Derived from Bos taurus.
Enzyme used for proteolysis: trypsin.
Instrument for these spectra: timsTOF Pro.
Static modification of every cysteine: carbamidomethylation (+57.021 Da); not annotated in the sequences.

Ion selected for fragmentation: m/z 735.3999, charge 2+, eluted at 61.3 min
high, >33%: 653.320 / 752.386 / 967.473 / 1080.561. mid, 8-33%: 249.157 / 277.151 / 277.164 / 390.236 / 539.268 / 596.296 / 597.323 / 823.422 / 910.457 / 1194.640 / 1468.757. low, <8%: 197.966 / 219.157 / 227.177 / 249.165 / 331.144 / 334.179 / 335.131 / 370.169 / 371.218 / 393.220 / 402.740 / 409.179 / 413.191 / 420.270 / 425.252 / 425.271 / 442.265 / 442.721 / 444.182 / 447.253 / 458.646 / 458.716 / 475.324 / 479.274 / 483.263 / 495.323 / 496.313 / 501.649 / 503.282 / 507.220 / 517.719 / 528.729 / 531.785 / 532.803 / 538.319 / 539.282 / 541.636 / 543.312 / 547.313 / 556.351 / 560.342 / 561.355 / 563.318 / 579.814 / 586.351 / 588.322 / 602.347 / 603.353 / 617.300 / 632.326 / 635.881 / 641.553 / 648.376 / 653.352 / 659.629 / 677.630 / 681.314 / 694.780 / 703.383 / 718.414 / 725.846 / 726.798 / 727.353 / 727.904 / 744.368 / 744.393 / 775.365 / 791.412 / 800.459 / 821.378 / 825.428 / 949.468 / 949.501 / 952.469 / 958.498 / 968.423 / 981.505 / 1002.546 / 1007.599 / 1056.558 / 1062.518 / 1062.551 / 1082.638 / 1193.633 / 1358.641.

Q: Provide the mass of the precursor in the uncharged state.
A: Result 1468.785 Da; calc: (m/z − 1.00728) × 2.

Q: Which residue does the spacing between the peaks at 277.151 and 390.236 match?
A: With a residue mass of 113.084, leucine or isoleucine (L/I) matches the gap of 113.085.

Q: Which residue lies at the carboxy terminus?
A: Lysine, i.e. K.

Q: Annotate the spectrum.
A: y_5 = 539.282; y_6 +G = 596.296; y_7 +G = 653.320; y_8 +V = 752.386; y_9 +A = 823.422; y_10 +S = 910.457; y_11 +G = 967.473; y_12 +L = 1080.561; y_13 +I = 1193.633; y_13^2 = 597.323; b_2 +YL = 277.151; b_3 +I = 390.236; b_5 +LG = 560.342; b_7 +SA = 718.414; y_11-H2O = 949.468; y_12-H2O = 1062.551; y_12-H2O^2 = 531.785; y_13-H2O^2 = 588.322; a_2 = 249.157; int GGGY = 335.131; y_13 iso1 = 1194.640

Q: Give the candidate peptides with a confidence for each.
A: YLILGSAVGGGYTAK
P(correct): 99%

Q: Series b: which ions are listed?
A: b2, b3, b5 and b7.

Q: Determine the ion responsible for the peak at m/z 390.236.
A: At m/z 390.236 the ion is b_3, which denotes the first 3 residues (YLI), charge 1+.

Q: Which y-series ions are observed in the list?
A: y5, y6, y7, y8, y9, y10, y11, y12 and y13.

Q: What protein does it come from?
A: Dynamin-like GTPase OPA1, mitochondrial (OPA1, A0A3Q1LJL3), residues 102 to 116.